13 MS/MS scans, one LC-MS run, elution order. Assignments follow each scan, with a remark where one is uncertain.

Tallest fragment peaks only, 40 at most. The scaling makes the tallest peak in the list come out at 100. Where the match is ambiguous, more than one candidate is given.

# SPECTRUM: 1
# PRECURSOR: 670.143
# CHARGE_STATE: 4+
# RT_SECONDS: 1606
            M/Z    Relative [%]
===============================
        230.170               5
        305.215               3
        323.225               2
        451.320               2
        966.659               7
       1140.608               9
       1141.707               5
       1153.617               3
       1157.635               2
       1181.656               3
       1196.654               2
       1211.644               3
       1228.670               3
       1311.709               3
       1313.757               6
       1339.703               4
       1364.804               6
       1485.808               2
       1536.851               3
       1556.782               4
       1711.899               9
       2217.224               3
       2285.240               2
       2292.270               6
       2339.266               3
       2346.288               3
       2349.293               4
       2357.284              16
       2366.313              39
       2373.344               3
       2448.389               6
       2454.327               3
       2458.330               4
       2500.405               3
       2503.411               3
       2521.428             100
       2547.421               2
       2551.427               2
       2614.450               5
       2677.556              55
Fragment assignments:
ion	m/z
cleaved tag	305.215
y1	451.320
b3	966.659
y4	1141.707
y6	1313.757
b7	1364.804
y8	1485.808
b9	1536.851
y10	1711.899
prec	2677.556
Likeliest peptide: TK(+304.21)K(+304.21)PEGDGDK(+304.21)EEK(+304.21) 0.80; else something unlisted 0.20

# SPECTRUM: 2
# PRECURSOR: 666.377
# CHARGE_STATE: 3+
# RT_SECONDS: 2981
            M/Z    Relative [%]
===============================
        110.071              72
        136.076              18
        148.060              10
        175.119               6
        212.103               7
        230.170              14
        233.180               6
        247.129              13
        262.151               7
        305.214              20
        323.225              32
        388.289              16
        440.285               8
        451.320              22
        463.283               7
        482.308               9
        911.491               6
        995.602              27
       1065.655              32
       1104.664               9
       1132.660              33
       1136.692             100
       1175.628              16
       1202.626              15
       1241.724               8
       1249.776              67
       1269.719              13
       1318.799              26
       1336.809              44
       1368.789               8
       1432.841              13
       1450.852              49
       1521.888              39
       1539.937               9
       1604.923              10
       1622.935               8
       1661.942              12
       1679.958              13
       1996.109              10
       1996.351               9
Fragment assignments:
ion	m/z
y1	148.060
y2	247.129
cleaved tag	305.214
b5	1065.655
b6	1136.692
b7	1249.776
b8-18	1318.799
b8	1336.809
b9-18	1432.841
b9	1450.852
b10	1521.888
b11-18	1604.923
b11	1622.935
b12-18	1661.942
b12	1679.958
Likeliest peptide: (+304.21)-K(+304.21)AEGAALSNATGAVE 0.99
Mods: a TMTpro tag on the N-terminus and a TMTpro tag on K1
Molecular formula: C73[13C]14H147N19[15N]4O29
Explained intensity: 54%
Backbone bonds with an ion: 10 of 14
Protein: Protein kinase C and casein kinase substrate in neurons protein 1 (Pacsin1, Q9Z0W5)
Residues the ladder does not order: K1-A5

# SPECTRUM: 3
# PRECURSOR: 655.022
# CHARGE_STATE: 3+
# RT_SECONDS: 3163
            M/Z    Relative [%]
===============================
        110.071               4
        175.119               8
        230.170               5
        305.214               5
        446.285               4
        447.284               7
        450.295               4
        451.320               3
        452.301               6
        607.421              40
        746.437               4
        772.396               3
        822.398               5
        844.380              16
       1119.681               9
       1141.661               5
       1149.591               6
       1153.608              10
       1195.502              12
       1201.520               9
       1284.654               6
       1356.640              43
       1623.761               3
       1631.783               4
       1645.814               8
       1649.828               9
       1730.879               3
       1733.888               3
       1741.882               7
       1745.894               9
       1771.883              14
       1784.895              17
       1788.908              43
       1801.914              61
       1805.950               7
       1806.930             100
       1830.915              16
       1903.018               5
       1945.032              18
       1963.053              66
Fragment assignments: none made
Likeliest peptide: unidentified

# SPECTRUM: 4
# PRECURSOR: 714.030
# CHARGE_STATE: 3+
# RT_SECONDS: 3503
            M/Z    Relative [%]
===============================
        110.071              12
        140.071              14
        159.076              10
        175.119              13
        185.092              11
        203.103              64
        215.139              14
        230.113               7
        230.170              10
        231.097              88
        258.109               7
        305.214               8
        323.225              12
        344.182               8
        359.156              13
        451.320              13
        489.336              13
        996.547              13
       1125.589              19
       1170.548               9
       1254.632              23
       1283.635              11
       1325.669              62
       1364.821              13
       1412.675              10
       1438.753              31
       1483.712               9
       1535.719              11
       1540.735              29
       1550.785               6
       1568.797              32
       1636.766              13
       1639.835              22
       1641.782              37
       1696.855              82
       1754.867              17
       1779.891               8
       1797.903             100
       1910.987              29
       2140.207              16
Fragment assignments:
ion	m/z
y1	175.119
a2	203.103
int. TGA	230.113
b2	231.097
int. GAE	258.109
cleaved tag	305.214
b3	344.182
int. TGAE	359.156
y5	996.547
y6	1125.589
y7	1254.632
y8	1325.669
y9	1438.753
Likeliest peptide: TEITGAEIAEEMEK(+304.21)ER 0.99
Mods: a TMTpro tag on K14
Molecular formula: C83[13C]7H151N21[15N]2O34S
Explained intensity: 39%
Backbone bonds with an ion: 8 of 15
Protein: Arf-GAP with SH3 domain, ANK repeat and PH domain-containing protein 1 (Asap1, Q1AAU6)
Residues the ladder does not order: T1-E2, T4-E7, M12-E15

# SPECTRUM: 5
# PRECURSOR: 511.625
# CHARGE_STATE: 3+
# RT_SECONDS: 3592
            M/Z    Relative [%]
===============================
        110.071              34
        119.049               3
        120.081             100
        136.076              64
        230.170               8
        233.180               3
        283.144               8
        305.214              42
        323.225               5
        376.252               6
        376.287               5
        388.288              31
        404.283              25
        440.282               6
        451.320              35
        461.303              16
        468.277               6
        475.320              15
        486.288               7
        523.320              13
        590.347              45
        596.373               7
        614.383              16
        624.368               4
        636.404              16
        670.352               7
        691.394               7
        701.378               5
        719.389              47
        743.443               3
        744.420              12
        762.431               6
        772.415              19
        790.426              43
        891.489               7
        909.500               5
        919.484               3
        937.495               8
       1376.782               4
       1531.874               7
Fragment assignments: none made
Likeliest peptide: not identified

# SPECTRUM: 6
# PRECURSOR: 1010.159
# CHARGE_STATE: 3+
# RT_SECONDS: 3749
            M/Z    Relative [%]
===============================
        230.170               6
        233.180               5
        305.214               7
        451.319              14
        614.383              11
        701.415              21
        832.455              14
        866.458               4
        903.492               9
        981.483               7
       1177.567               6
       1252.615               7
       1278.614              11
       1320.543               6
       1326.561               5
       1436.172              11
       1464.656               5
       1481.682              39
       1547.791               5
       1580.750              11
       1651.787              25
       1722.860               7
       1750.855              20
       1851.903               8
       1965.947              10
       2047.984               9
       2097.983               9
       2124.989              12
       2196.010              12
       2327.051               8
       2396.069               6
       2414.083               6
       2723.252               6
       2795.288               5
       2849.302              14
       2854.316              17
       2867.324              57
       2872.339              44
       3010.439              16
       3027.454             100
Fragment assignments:
ion	m/z
cleaved tag	305.214
y1	451.319
y2	614.383
y3	701.415
y4	832.455
b5	866.458
y5	903.492
b6	981.483
y7	1177.567
b8	1252.615
y8	1278.614
b10-17	1464.656
b10	1481.682
y11	1547.791
b11	1580.750
b12	1651.787
a13	1722.860
b13	1750.855
b14	1851.903
b15	1965.947
y15	2047.984
Likeliest peptide: (+304.21)-PFSTEDRDNDVAVTNC(+57.02)AMSYK(+304.21) 0.99
Mods: a TMTpro tag on the N-terminus, carbamidomethylation on C16 and a TMTpro tag on K21
Molecular formula: C116[13C]14H204N30[15N]4O44S2
Explained intensity: 42%
Backbone bonds with an ion: 14 of 20
Protein: Tenascin-R (Tnr, Q05546)
Residues the ladder does not order: P1-E5, R7-D8, N9-D10

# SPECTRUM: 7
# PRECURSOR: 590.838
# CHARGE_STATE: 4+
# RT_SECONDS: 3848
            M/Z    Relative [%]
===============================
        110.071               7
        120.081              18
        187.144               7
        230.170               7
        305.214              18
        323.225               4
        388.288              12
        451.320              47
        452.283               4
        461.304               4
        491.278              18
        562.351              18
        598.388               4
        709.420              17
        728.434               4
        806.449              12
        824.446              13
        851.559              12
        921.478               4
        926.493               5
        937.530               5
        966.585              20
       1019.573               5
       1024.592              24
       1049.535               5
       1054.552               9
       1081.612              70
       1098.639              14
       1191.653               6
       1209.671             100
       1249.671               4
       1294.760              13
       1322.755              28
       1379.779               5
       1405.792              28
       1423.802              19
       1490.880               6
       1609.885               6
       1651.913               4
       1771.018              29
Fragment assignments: none made
Likeliest peptide: unidentified

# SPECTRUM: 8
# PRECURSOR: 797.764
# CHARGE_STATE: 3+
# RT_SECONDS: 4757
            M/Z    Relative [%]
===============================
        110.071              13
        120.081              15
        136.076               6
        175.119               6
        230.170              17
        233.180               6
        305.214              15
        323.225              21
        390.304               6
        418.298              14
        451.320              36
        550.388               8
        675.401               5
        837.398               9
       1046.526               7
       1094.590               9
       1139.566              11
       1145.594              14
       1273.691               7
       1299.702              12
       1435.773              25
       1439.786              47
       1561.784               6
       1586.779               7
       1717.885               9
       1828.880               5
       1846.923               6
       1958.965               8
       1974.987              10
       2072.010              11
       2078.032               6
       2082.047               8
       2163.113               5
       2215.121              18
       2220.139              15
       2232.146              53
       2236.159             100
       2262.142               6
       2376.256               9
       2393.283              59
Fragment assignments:
ion	m/z
imm(F)	120.081
cleaved tag	305.214
a1	390.304
b1	418.298
y1	451.320
b3	675.401
y14-17	1828.880
Likeliest peptide: (+304.21)-IQEGVFDINNEANGIK(+304.21) and a sodium ion in place of a proton (+21.982 Da), position not fixed by the fragments 0.30; else something unlisted 0.70

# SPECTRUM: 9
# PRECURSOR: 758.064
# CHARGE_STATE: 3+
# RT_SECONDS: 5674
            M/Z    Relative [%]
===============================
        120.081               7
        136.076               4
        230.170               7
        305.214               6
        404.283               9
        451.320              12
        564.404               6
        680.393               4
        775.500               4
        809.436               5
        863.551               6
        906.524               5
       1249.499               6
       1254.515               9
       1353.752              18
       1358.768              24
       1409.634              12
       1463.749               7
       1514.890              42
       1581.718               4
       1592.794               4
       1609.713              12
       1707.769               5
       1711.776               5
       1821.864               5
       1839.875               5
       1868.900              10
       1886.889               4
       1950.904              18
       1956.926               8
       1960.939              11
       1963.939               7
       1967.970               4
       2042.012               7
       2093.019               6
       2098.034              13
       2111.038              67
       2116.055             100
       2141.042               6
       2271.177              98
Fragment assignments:
ion	m/z
imm(F)	120.081
cleaved tag	305.214
b1	404.283
y1	451.320
y2	564.404
b3	680.393
b4	809.436
y5	863.551
b9	1409.634
y10	1463.749
a11	1581.718
y11	1592.794
b11	1609.713
b13	1821.864
y13	1868.900
Likeliest peptide: (+304.21)-VFEEFMQGDAEVLK(+304.21) with a sodium ion in place of a proton (+21.982 Da); the site is not settled 0.90
Protein: Inositol-trisphosphate 3-kinase A (Itpka, P17105)

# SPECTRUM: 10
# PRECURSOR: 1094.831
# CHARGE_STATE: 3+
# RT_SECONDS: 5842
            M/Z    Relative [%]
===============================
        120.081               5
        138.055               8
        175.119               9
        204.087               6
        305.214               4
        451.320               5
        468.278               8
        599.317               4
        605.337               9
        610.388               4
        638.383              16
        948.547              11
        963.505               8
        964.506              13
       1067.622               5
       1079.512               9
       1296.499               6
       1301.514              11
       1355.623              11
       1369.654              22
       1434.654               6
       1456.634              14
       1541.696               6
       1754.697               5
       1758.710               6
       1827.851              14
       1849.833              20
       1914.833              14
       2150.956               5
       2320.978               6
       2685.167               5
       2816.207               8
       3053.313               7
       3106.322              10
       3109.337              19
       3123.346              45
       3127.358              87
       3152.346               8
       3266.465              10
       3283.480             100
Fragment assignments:
ion	m/z
imm(F)	120.081
y1	175.119
cleaved tag	305.214
b1	468.278
b2	599.317
y8	963.505
y11	1369.654
b9	1456.634
y13	1541.696
Likeliest peptide: (+304.21)-YMYNQESVDWVGDYNEPLTGFSWR + a sodium ion in place of a proton (+21.982 Da) (site open) 0.40; else something unlisted 0.60

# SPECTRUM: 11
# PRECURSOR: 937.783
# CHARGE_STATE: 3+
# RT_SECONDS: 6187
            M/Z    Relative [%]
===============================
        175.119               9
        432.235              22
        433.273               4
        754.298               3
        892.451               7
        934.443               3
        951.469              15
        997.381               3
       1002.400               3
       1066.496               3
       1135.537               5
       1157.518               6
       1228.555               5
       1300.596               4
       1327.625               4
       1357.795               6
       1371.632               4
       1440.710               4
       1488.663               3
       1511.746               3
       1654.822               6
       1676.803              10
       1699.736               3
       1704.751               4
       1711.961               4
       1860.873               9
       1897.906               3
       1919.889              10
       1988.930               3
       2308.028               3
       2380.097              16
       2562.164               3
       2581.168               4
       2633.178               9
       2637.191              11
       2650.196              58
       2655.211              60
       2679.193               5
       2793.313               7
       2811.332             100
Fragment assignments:
ion	m/z
y1	175.119
y3	432.235
b1	433.273
b5	892.451
y7-17	934.443
y7	951.469
y8	1066.496
b7	1157.518
b8	1228.555
y10	1300.596
b9	1327.625
y11	1371.632
b10	1440.710
b11	1511.746
y14	1654.822
b14	1860.873
y16	1919.889
b15	1988.930
y19	2308.028
b18	2380.097
prec	2811.332
Likeliest peptide: (+304.21)-QAC(+57.02)LDQDAVIASFDQLYDAWR plus a sodium ion in place of a proton (+21.982 Da), site not determined 0.90
Protein: Hyaluronan and proteoglycan link protein 1 (Hapln1, P03994)

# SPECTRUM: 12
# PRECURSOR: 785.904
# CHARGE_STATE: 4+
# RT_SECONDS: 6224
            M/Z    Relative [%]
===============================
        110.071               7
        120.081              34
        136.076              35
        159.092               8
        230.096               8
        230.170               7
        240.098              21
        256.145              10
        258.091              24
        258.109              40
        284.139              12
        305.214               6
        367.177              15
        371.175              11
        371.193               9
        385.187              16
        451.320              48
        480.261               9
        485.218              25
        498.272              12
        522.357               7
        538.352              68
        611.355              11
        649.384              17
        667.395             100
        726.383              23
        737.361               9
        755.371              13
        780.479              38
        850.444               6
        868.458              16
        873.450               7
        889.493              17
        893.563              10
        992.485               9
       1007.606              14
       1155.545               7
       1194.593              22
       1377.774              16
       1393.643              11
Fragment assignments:
ion	m/z
imm(F)	120.081
imm(Y)	136.076
imm(W)	159.092
int. PC(+57.02)-28	230.096
b2-18	240.098
int. PW-28	256.145
int. PC(+57.02)	258.091
b2	258.109
int. PW	284.139
cleaved tag	305.214
int. PWT-18	367.177
int. PC(+57.02)I	371.175
b3	371.193
int. PWT	385.187
y1	451.320
int. PC(+57.02)IN	485.218
int. IPWT	498.272
y2	538.352
int. PWTLI	611.355
y3-18	649.384
y3	667.395
int. PWTLID	726.383
b6-18	737.361
b6	755.371
y4	780.479
b7-18	850.444
b7	868.458
y5	893.563
y6	1007.606
y9	1377.774
Likeliest peptide: EQIPWTLIDFYDNQPC(+57.02)INLIESK(+304.21) 0.99
Mods: carbamidomethylation on C16 and a TMTpro tag on K23
Molecular formula: C137[13C]7H219N31[15N]2O43S
Explained intensity: 87%
Backbone bonds with an ion: 11 of 22
Protein: Unconventional myosin-Va (Myo5a, Q9QYF3)
Residues the ladder does not order: E1-Q2, P4-T6, I8-Q14, P15-I17

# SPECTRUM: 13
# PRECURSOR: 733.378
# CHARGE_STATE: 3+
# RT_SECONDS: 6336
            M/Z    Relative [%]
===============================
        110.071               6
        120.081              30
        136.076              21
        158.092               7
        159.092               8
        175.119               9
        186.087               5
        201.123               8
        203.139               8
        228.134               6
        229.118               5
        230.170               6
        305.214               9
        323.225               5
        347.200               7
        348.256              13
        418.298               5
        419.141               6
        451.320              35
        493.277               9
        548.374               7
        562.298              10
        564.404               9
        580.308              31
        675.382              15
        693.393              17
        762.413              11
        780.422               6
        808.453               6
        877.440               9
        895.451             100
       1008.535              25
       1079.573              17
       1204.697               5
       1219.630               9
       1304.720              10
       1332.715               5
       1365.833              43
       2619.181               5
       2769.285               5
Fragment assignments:
ion	m/z
int. NA-28	158.092
int. NA	186.087
int. SI	201.123
y2	203.139
int. LN	228.134
int. DL	229.118
cleaved tag	305.214
int. STDD	419.141
b2	493.277
b3-18	562.298
b3	580.308
b4-18	675.382
b4	693.393
b5-18	762.413
b5	780.422
b6-18	877.440
b6	895.451
b7	1008.535
b8	1079.573
b10-18	1219.630
b11-18	1332.715
Likeliest peptide: (+304.21)-GMSISDLAGTLSTDDLNAL 0.90
Mods: a TMTpro tag on the N-terminus
Molecular formula: C86[13C]7H157N21[15N]2O35S
Explained intensity: 57%
Backbone bonds with an ion: 8 of 18
Protein: MICOS complex subunit Mic60 (Immt, Q3KR86)
Residues the ladder does not order: G1-M2, G9-N17, A18-L19

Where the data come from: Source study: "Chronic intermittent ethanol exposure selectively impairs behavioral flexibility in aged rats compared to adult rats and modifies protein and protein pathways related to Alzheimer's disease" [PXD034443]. Sample origin: Rattus norvegicus. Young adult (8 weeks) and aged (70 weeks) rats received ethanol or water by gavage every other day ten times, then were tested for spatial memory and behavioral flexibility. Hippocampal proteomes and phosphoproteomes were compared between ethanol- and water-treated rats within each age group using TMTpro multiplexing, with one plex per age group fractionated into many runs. Sample conditions: material: hippocampus; time: young adult (8 weeks old at start); tmt mix: ethanol gavage and water gavage rats; fraction: 24. Peptides were generated by digestion with trypsin. Instrument for these spectra: Q Exactive HF.